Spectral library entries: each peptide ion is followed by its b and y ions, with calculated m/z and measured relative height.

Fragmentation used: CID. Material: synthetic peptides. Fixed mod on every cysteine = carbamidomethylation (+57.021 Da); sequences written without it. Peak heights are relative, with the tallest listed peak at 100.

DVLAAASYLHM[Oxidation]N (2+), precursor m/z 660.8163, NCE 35
215.103	14 [b2]
280.096	12 [y2]
328.187	29 [b3]
390.671	1 [y6++]
399.224	42 [b4]
417.155	85 [y3]
426.189	4 [y7++]
461.708	1 [y8++]
470.261	59 [b5]
497.227	4 [y9++]
521.272	4 [b10++]
530.239	84 [y4]
541.298	69 [b6]
553.769	44 [y10++]
594.790	81 [b11++]
603.303	7 [y11++]
628.330	77 [b7]
693.302	62 [y5]
780.334	100 [y6]
791.393	26 [b8]
851.372	94 [y7]
904.477	81 [b9]
922.409	72 [y8]
993.446	42 [y9]
1041.536	23 [b10]
1106.530	9 [y10]
1188.572	9 [b11]
1205.598	1 [y11]

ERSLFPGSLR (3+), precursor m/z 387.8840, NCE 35
143.579	1 [b2++]
175.119	1 [y1]
187.095	1 [b3++]
188.121	1 [y3++]
216.632	1 [y4++]
265.158	100 [y5++]
286.151	1 [b2]
288.203	1 [y2]
317.171	20 [b5++]
338.692	3 [y6++]
365.698	7 [b6++]
373.183	1 [b3]
375.235	2 [y3]
394.208	1 [b7++]
395.235	1 [y7++]
432.257	6 [y4]
437.725	1 [b8++]
438.751	1 [y8++]
486.267	5 [b4]
494.267	1 [b9++]
516.801	1 [y9++]
529.309	26 [y5]
633.336	30 [b5]
676.378	1 [y6]
787.410	1 [b7]

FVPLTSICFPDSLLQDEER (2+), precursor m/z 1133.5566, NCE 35
433.204	1 [y3]
548.231	2 [y4]
558.329	1 [b5]
601.288	1 [y10++]
645.361	1 [b6]
676.290	4 [y5]
758.445	4 [b7]
789.374	2 [y6]
902.458	3 [y7]
905.420	1 [y15++]
918.475	4 [b8]
989.490	2 [y8]
1010.488	100 [y17++]
1065.544	21 [b9]
1104.517	1 [y9]
1201.570	34 [y10]
1277.623	1 [b11]
1348.638	16 [y11]
1364.656	1 [b12]
1477.740	2 [b13]
1508.669	27 [y12]
1590.824	3 [b14]
1708.785	8 [y14]
1718.882	3 [b15]
1809.832	3 [y15]
1833.909	1 [b16]

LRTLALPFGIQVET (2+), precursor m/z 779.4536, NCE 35
249.108	1 [y2]
270.192	1 [b2]
348.177	2 [y3]
371.240	1 [b3]
383.253	1 [b7++]
476.235	8 [y4]
484.324	4 [b4]
485.298	2 [b9++]
541.840	3 [b10++]
555.361	15 [b5]
589.319	2 [y5]
605.869	8 [b11++]
646.341	12 [y6]
655.403	33 [b12++]
668.445	100 [b6]
719.924	52 [b13++]
722.912	1 [y13++]
765.498	2 [b7]
793.409	1 [y7]
890.462	77 [y8]
912.567	11 [b8]
969.588	3 [b9]
1003.546	13 [y9]
1074.583	3 [y10]
1082.672	35 [b10]
1187.667	1 [y11]
1210.731	14 [b11]
1288.715	2 [y12]
1309.799	13 [b12]
1438.842	1 [b13]

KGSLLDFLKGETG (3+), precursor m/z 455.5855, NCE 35
177.087	6 [y2]
186.124	1 [b2]
246.127	1 [y5++]
250.166	2 [b5++]
273.156	1 [b3]
302.669	6 [y6++]
306.130	1 [y3]
307.679	5 [b6++]
363.151	5 [y4]
376.203	19 [y7++]
381.213	10 [b7++]
386.240	8 [b4]
433.716	11 [y8++]
437.755	20 [b8++]
490.258	1 [y9++]
491.246	28 [y5]
499.324	11 [b5]
501.803	13 [b9++]
530.313	1 [b10++]
546.800	1 [y10++]
590.316	1 [y11++]
594.835	25 [b11++]
604.330	18 [y6]
614.351	29 [b6]
618.827	1 [y12++]
645.359	100 [b12++]
751.398	4 [y7]
761.419	16 [b7]
866.425	2 [y8]
874.503	7 [b8]
1002.598	1 [b9]

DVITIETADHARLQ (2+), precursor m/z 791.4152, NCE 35
260.160	3 [y2]
328.187	8 [b3]
405.714	1 [y7++]
416.262	22 [y3]
429.234	17 [b4]
456.238	4 [y8++]
487.299	30 [y4]
520.760	7 [y9++]
542.318	7 [b5]
548.269	1 [b10++]
577.302	15 [y10++]
583.788	1 [b11++]
624.358	60 [y5]
627.826	61 [y11++]
661.839	77 [b12++]
671.361	8 [b6]
684.367	60 [y12++]
718.381	85 [b13++]
733.902	17 [y13++]
739.385	50 [y6]
772.409	3 [b7]
810.422	37 [y7]
843.446	3 [b8]
911.469	76 [y8]
958.473	5 [b9]
1040.512	100 [y9]
1095.532	22 [b10]
1153.596	31 [y10]
1166.569	22 [b11]
1254.644	32 [y11]
1322.670	8 [b12]
1367.728	3 [y12]
1435.754	4 [b13]

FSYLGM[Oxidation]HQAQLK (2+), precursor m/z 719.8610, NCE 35
235.108	2 [b2]
260.197	12 [y2]
388.255	10 [y3]
398.171	19 [b3]
426.689	3 [b7++]
436.226	4 [y7++]
459.293	30 [y4]
464.737	7 [y8++]
511.255	11 [b4]
521.279	44 [y9++]
526.237	5 [b9++]
568.277	7 [b5]
587.351	38 [y5]
590.266	12 [b10++]
602.811	85 [y10++]
646.327	53 [y11++]
646.808	53 [b11++]
724.410	7 [y6]
852.371	19 [b7]
871.445	27 [y7]
928.467	100 [y8]
980.429	27 [b8]
1041.551	29 [y9]
1051.467	15 [b9]
1179.525	32 [b10]
1204.614	3 [y10]
1291.646	8 [y11]
1292.609	37 [b11]

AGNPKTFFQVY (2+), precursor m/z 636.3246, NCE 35
182.081	1 [y1]
243.109	3 [b3]
281.150	6 [y2]
285.156	1 [b6++]
340.162	1 [b4]
358.690	1 [b7++]
409.208	1 [y3]
432.224	1 [b8++]
468.257	2 [b5]
496.253	38 [b9++]
515.274	1 [y8++]
545.788	100 [b10++]
556.277	1 [y4]
569.304	1 [b6]
572.295	1 [y9++]
703.345	1 [y5]
716.373	3 [b7]
804.393	1 [y6]
863.441	5 [b8]
932.488	1 [y7]
991.500	26 [b9]
1029.540	2 [y8]
1090.568	4 [b10]
1143.583	1 [y9]